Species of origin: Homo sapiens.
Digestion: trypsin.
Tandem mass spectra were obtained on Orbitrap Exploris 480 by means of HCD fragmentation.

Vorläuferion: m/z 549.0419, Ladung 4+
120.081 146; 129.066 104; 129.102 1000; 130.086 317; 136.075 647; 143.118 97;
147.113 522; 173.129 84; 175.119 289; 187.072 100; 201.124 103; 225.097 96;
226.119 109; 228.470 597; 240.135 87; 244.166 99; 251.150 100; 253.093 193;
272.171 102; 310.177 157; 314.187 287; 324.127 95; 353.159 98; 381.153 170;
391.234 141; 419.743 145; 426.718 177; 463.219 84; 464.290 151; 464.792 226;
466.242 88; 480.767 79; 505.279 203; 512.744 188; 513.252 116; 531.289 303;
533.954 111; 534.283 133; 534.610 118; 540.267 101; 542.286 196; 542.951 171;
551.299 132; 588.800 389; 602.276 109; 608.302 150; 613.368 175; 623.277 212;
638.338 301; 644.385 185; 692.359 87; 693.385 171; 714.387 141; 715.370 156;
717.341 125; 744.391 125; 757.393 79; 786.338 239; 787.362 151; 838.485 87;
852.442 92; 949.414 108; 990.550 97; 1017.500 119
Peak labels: 175.119 (y1+); 272.171 (y2+); 480.767 (y9++); 531.289 (y10++); 588.800 (y11++); 638.338 (y12++); 757.393 (y7-NH3+)
Best match: KVSQSTSSLVDTSVSATSRPR - 0.90
Mods: none | Chemical formula: C89H157N29O35 | Precursor error: -0.5 ppm | Intensity explained: 13% | Bond coverage: 6 of 20 | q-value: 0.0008 | Source protein: Patatin-like phospholipase domain-containing protein 6 (PNPLA6, Q8IY17) | Protein's organism: Homo sapiens | Observed mass: 2192.138 Da | Stretches of unproven order: K1-L9, S13-R19